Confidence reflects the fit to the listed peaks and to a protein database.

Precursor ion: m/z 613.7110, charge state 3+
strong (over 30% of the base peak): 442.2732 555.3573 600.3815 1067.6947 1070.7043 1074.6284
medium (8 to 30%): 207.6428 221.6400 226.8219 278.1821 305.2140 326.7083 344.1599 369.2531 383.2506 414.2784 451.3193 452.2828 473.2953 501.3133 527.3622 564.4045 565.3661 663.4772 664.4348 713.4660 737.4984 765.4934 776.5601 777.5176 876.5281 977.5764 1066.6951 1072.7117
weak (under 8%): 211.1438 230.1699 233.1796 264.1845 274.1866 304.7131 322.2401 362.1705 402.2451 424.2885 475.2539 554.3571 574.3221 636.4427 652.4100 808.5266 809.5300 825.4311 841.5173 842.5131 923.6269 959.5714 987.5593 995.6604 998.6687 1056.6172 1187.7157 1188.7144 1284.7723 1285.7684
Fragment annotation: y2 274.19, y3 402.25, y4 501.31, y5 600.38, y6 713.47, y7 876.53, y8 977.58, y9 1074.63, y10 1187.72, y11 1284.77, b1 442.27, b1++ 221.64, b2 555.36, b2++ 278.18, b3 652.41, b3++ 326.71, b4 765.49, b4++ 383.25, y8-H2O 959.57, y9-H2O 1056.62, b6-H2O++ 473.30, a1 414.28, a2 527.36, a4 737.50, int. LP 211.14, int. PTY-H2O 344.16, int. PTY 362.17, int. LPTY 475.25, int. PTYLV 574.32, cleaved tag 305.21, y10 13C 1188.71, y11 13C 1285.77
Leading candidate: (tmtpro)-HLPLPTYLVVQVR
Est. probability: 0.99
Theoretical neutral mass: 1838.1103 Da | Cleavages seen: 11 of 12 | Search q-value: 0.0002 | Stretches of unproven order: V12-R13

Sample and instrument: Protein digestion was performed with trypsin. The instrument was Orbitrap Fusion Lumos.